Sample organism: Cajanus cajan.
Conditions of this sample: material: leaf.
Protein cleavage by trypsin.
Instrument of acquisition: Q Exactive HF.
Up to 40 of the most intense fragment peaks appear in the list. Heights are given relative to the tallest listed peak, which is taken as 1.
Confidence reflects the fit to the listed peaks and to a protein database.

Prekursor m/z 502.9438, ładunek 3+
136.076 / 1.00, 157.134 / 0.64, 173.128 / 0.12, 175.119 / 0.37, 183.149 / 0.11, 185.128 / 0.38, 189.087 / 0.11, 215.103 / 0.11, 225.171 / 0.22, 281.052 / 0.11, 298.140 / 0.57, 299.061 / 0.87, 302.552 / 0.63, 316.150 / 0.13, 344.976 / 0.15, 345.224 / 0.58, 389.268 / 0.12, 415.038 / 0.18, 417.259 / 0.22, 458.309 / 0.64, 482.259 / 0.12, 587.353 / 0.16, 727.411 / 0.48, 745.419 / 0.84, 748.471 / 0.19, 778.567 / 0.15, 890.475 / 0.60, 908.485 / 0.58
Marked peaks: 175.119 is y1 | 345.224 is y3 | 458.309 is y4 | 587.353 is y5 | 745.419 is y7 | 908.485 is y8 | 185.128 is b2 | 727.411 is y7-H2O | 890.475 is y8-H2O | 482.259 is b5-H2O | 157.134 is a2 | 215.103 is int VD | 298.140 is int VDT-H2O | 316.150 is int VDT | 136.076 is immonium Y
Call: ALVDTVYGTELGIR (99%)
Modified residues: none; Molecular formula: C67H111N17O22; Calculated mass: 1505.8090 Da; Mass error: +0.4 ppm; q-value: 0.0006; Measured neutral mass: 1505.810 Da